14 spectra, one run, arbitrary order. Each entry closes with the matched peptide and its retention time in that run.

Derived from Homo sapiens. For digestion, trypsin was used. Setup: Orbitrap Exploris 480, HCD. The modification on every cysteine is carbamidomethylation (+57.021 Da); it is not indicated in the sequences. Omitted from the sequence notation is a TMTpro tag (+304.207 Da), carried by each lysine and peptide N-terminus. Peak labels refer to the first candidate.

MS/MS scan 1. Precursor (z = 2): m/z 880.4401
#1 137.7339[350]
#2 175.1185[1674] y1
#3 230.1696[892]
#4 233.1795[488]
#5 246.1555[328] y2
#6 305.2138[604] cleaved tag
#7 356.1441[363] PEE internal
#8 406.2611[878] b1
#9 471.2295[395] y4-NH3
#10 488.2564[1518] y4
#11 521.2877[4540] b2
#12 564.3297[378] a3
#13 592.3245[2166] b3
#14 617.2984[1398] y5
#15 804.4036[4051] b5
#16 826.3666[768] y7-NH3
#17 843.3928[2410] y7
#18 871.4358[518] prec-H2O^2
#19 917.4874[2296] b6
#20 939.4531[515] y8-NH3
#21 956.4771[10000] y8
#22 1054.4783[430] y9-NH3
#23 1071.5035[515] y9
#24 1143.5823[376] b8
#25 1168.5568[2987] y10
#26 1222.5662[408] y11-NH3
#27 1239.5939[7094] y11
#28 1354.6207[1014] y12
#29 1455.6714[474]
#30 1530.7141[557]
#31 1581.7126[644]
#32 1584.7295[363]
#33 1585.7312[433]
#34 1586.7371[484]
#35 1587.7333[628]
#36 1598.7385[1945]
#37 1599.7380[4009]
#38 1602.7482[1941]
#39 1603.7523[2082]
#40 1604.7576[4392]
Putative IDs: {"TDAPDLPEENQAR": 0.99}
Elution time: 47.9 minutes

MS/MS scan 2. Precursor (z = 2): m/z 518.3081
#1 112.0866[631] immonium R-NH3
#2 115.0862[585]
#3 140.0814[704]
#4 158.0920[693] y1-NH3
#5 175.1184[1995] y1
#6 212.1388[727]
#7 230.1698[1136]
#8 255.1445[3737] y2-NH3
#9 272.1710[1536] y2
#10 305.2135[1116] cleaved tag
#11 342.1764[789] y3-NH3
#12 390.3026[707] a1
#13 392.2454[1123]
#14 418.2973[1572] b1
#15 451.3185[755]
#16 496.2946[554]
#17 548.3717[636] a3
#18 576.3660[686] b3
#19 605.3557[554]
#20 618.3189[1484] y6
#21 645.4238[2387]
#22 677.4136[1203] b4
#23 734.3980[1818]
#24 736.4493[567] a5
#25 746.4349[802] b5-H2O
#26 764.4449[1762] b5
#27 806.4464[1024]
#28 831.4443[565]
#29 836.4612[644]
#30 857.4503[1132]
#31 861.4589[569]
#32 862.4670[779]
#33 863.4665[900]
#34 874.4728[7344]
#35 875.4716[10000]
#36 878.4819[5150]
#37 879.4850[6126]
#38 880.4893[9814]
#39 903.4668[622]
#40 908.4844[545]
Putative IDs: {"ITGTSPR": 0.98}
Elution time: 31.4 minutes

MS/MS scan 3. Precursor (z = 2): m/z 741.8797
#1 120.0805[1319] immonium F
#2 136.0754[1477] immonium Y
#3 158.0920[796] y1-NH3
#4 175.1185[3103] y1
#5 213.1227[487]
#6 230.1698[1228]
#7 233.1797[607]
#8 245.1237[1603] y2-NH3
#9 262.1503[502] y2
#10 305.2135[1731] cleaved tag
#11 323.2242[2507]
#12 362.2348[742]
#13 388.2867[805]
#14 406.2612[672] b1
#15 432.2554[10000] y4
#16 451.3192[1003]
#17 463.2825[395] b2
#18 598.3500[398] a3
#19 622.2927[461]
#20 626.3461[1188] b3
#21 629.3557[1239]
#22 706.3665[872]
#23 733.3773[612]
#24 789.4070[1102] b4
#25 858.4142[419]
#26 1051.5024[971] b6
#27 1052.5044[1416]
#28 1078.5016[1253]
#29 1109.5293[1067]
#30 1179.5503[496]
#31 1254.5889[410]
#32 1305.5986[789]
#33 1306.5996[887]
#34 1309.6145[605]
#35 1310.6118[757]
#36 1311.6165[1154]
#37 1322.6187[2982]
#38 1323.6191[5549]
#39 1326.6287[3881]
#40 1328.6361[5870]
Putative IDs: {"TGYYFDGISR": 0.99}
Elution time: 69.5 minutes

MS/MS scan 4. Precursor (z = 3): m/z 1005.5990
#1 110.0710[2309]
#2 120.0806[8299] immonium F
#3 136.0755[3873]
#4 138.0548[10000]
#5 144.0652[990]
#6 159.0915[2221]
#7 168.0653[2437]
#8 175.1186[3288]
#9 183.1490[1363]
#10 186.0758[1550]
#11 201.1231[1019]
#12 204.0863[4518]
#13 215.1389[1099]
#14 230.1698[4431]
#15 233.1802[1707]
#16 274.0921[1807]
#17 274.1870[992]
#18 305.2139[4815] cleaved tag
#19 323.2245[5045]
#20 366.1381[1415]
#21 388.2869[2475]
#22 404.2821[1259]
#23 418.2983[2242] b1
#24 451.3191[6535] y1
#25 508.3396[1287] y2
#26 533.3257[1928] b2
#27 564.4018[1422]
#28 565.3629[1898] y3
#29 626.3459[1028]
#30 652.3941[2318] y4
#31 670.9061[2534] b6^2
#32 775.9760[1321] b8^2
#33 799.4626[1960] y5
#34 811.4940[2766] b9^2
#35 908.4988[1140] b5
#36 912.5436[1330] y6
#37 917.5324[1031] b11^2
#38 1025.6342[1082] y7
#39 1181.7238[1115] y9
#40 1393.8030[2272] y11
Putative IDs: {"LDVEFKPLAPDGVLLFSGGK": 0.99}
Elution time: 103.6 minutes

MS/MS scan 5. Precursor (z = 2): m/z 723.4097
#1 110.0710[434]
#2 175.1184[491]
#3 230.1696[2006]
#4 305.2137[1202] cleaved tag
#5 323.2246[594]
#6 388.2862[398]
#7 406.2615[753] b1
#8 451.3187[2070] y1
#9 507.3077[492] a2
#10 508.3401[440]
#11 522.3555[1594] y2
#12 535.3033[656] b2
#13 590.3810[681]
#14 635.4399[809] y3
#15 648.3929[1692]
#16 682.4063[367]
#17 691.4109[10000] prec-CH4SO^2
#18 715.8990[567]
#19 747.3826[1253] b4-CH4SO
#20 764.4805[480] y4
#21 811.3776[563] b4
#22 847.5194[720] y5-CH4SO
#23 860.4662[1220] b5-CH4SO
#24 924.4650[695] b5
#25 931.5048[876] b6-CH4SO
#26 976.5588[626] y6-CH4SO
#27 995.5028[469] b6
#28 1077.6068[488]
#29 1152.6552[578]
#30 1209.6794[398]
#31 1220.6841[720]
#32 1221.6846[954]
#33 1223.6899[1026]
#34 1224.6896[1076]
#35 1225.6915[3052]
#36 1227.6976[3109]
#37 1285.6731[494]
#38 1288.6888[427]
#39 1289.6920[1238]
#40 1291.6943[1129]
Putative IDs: {"TEM[Oxidation]EIAK": 0.99}
Elution time: 44.9 minutes

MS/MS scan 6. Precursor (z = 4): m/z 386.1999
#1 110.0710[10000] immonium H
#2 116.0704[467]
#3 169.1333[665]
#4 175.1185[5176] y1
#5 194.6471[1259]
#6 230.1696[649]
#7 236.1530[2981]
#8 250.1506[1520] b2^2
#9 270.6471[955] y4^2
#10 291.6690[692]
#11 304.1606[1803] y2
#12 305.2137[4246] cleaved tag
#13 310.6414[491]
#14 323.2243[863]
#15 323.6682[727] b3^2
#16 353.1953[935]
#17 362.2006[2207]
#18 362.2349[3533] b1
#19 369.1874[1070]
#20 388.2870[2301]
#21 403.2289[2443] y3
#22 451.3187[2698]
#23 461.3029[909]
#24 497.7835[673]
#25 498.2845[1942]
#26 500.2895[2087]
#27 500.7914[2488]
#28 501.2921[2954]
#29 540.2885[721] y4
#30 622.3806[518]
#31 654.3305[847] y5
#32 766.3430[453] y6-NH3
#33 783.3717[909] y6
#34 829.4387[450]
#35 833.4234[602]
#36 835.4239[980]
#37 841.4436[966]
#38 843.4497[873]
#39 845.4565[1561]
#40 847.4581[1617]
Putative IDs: {"GHM[Oxidation]LENHVER": 0.99}
Elution time: 20.1 minutes

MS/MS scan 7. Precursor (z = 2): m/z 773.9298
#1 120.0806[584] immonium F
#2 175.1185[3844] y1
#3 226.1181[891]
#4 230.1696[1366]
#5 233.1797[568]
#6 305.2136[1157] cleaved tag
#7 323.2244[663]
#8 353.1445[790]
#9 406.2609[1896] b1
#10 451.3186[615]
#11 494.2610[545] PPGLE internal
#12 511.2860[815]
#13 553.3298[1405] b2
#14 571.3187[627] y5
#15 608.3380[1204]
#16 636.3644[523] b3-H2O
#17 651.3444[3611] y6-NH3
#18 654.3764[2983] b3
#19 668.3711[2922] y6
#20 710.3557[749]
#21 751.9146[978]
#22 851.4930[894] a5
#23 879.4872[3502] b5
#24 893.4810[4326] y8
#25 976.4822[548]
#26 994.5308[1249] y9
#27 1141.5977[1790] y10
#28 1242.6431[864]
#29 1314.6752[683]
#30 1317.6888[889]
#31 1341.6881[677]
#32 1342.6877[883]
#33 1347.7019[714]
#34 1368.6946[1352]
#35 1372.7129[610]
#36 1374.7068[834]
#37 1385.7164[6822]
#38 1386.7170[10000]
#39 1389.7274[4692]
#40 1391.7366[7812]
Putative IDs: {"TFTPQPPGLER": 0.99}
Elution time: 67.0 minutes

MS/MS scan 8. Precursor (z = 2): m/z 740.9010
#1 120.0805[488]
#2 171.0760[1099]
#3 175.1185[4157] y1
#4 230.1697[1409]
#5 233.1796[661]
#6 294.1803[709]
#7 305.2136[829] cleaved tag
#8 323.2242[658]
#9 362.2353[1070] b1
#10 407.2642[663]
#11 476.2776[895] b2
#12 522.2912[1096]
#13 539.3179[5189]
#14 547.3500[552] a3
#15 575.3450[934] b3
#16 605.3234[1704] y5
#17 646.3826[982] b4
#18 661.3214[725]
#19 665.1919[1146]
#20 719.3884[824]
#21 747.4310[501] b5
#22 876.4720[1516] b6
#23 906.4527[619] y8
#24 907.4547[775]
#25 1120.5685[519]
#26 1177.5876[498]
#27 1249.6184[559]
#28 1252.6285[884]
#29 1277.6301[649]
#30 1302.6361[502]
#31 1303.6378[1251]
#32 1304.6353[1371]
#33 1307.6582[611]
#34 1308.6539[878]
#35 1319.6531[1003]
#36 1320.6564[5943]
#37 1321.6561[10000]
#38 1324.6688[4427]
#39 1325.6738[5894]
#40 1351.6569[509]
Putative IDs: {"GNVATEISTER": 0.99}
Elution time: 44.4 minutes

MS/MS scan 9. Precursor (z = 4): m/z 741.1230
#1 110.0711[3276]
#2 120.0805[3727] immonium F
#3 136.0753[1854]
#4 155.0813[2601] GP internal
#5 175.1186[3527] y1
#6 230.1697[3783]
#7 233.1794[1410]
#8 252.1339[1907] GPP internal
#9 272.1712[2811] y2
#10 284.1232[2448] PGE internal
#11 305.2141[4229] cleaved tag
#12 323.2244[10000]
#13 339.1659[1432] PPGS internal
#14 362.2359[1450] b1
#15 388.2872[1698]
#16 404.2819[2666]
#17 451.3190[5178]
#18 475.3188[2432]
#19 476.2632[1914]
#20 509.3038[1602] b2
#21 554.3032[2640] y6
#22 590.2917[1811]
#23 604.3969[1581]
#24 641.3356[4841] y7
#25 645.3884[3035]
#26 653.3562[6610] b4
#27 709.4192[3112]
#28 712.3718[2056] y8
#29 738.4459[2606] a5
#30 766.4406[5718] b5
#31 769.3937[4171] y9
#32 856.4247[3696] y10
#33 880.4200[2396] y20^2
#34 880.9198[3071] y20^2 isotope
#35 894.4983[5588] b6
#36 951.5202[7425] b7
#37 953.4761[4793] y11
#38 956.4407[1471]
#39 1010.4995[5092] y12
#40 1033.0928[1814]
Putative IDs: {"GFSGLQGPPGPPGSPGEQGPSGASGPAGPR": 0.99}
Elution time: 73.2 minutes

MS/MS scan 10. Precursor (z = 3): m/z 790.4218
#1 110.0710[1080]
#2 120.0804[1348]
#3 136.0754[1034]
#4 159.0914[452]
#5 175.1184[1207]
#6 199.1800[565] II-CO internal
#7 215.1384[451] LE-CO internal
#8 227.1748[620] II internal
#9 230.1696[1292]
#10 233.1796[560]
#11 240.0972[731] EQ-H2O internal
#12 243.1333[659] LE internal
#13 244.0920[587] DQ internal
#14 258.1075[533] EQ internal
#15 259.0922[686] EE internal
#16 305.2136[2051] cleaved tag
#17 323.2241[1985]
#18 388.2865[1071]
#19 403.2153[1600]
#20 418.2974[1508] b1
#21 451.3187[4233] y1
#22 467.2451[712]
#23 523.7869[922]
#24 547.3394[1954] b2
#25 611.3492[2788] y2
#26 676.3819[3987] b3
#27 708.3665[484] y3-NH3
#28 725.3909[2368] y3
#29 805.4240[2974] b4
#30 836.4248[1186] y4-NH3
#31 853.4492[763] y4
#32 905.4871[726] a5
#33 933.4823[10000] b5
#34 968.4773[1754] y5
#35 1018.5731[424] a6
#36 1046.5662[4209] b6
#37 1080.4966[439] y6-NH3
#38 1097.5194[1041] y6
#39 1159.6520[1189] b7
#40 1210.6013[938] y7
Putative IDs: {"LEEEQIILEDQNCK": 0.99}
Elution time: 83.0 minutes

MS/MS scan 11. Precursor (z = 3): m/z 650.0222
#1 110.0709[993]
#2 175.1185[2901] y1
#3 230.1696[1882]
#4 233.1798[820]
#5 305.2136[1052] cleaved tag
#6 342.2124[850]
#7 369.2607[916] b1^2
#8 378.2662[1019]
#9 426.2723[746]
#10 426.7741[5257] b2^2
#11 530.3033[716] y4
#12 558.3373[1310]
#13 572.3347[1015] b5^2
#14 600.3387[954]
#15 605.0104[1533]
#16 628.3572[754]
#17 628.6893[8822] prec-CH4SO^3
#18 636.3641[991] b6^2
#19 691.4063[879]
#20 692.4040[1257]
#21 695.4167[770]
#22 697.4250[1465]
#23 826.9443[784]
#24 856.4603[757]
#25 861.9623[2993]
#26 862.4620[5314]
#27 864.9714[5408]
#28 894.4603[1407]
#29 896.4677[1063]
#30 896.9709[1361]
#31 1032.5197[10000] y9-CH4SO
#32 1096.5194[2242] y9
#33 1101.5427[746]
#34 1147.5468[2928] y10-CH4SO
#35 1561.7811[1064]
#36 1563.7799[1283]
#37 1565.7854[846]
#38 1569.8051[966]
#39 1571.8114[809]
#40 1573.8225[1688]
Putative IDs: {"KDSGFQM[Oxidation]NQLR": 0.99}
Elution time: 44.1 minutes

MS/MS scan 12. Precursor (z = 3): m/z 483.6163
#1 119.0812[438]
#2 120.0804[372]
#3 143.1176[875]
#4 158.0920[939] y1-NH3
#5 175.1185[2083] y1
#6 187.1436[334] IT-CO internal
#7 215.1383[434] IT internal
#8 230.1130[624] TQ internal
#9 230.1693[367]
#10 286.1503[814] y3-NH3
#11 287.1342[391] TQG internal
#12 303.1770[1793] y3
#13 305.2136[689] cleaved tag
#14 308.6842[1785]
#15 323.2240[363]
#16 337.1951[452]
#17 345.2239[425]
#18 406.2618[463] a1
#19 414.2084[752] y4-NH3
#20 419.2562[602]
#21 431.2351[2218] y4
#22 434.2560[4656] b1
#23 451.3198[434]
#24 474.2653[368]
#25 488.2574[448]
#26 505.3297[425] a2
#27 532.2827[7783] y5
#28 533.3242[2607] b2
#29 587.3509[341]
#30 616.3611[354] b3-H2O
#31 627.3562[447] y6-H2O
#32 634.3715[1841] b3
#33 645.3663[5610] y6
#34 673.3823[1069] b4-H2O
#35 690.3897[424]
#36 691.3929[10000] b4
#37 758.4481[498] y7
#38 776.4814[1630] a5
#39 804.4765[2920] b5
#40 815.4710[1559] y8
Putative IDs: {"EVTGIITQGAR": 0.99}
Elution time: 62.4 minutes

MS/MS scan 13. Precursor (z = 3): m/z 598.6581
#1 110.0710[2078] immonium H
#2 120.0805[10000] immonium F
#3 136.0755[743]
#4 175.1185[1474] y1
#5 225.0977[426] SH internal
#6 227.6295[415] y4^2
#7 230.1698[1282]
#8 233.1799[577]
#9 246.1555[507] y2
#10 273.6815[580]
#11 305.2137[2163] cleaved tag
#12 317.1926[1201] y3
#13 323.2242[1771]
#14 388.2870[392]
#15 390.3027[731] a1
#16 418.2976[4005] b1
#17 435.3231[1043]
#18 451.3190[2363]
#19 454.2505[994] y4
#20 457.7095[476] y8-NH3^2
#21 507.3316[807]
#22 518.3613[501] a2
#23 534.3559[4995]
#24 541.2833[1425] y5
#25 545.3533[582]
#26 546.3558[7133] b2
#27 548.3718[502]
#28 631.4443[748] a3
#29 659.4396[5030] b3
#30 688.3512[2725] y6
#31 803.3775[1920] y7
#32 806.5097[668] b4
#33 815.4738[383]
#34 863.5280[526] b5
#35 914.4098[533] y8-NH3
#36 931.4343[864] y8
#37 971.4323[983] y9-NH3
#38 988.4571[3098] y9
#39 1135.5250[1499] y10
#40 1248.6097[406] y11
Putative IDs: {"LQLFGQDFSHAAR": 0.99}
Elution time: 79.6 minutes

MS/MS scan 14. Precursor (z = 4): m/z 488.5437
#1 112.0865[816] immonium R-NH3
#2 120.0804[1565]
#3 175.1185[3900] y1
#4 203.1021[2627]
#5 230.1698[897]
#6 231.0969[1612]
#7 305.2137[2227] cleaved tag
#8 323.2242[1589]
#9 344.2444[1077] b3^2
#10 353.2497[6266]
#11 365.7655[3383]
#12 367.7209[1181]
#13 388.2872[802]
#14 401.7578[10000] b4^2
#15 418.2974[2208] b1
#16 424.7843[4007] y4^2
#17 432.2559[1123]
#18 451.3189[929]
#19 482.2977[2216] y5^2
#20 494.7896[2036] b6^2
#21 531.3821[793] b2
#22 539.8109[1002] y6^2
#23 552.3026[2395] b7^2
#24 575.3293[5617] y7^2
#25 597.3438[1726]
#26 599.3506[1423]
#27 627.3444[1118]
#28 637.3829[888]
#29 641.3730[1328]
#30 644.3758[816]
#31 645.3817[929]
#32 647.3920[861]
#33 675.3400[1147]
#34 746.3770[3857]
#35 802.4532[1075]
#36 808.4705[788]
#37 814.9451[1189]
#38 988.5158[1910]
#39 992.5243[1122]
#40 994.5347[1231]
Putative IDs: {"LLRDADDLQKR": 0.99}
Elution time: 54.4 minutes